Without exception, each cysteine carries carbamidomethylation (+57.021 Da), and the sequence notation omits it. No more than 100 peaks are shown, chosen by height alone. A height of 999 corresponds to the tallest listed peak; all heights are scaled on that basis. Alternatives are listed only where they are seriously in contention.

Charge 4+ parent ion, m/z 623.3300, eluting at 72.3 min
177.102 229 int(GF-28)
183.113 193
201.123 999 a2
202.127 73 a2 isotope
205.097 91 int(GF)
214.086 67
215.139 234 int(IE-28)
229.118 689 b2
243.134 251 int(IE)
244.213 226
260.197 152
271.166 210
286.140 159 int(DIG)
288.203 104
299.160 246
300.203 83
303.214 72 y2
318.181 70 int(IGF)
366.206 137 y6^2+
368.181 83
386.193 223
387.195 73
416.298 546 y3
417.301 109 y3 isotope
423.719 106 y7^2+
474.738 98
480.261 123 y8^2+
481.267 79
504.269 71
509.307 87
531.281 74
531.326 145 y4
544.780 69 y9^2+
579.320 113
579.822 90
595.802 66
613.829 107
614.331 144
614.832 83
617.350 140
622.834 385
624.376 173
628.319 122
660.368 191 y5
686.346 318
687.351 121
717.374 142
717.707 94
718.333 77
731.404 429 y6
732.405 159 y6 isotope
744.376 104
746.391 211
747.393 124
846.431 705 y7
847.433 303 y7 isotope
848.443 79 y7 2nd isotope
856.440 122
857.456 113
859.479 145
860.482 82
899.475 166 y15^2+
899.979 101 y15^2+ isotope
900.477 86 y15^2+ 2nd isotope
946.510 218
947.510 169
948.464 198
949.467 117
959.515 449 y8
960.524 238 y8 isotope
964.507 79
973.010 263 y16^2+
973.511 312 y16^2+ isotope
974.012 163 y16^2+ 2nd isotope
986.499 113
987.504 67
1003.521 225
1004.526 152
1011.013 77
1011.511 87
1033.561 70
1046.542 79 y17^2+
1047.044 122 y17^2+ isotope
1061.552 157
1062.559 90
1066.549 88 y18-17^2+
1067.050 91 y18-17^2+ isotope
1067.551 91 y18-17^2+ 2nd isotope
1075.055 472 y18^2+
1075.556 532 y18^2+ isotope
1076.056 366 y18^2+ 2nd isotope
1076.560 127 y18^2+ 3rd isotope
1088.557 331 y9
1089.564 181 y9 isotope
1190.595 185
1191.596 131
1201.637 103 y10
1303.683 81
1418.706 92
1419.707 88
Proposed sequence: IDIGFFNRPTQIEIDAEDIRK - 0.99
PTMs: none; Elemental formula: C111H176N30O35; Theoretical neutral mass: 2489.2914 Da; Share of listed intensity explained: 58%; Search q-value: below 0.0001; Taxon: Entamoeba histolytica; Neutral mass: 2489.291 Da; Stretches of unproven order: I1-D2, N7-Q11, R20-K21

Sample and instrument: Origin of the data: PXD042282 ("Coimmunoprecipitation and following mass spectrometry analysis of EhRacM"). The sample was taken from Entamoeba histolytica HM-1:IMSS. Digested with trypsin. Source instrument: Orbitrap Fusion Lumos.